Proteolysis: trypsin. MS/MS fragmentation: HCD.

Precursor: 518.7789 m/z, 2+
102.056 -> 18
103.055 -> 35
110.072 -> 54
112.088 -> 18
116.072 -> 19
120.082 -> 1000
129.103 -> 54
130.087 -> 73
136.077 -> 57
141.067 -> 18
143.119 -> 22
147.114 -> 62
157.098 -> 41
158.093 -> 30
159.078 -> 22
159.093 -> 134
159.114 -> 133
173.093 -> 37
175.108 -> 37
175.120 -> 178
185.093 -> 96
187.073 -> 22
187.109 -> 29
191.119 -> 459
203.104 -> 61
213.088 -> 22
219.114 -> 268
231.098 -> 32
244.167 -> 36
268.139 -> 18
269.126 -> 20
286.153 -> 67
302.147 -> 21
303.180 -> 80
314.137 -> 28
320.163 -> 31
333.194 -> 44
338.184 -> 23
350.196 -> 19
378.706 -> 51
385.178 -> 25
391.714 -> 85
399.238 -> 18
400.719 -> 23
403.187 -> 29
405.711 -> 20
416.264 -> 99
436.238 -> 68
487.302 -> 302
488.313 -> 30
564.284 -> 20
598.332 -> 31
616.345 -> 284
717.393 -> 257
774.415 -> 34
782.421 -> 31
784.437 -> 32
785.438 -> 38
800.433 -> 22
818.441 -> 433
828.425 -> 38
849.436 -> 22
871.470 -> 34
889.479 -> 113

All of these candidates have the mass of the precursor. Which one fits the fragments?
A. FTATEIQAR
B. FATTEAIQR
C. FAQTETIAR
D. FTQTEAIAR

B, namely FATTEAIQR.

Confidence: 0.99
Peak assignments: 102.056 -> imm E, 112.088 -> imm R-NH3, 120.082 -> imm F, 158.093 -> y1-NH3, 173.093 -> int(AT), 175.108 -> int(TT-CO), 175.120 -> y1, 185.093 -> int(TT-H2O), 191.119 -> a2, 203.104 -> int(TT), 213.088 -> int(TE-H2O), 219.114 -> b2, 231.098 -> int(TE), 286.153 -> y2-NH3, 303.180 -> y2, 320.163 -> b3, 350.196 -> y6-H2O^2, 399.238 -> y3-NH3, 400.719 -> y7-H2O^2, 403.187 -> int(ATTE), 416.264 -> y3, 436.238 -> y8-H2O^2, 487.302 -> y4, 598.332 -> y5-H2O, 616.345 -> y5, 717.393 -> y6, 800.433 -> y7-H2O, 818.441 -> y7, 871.470 -> y8-H2O, 889.479 -> y8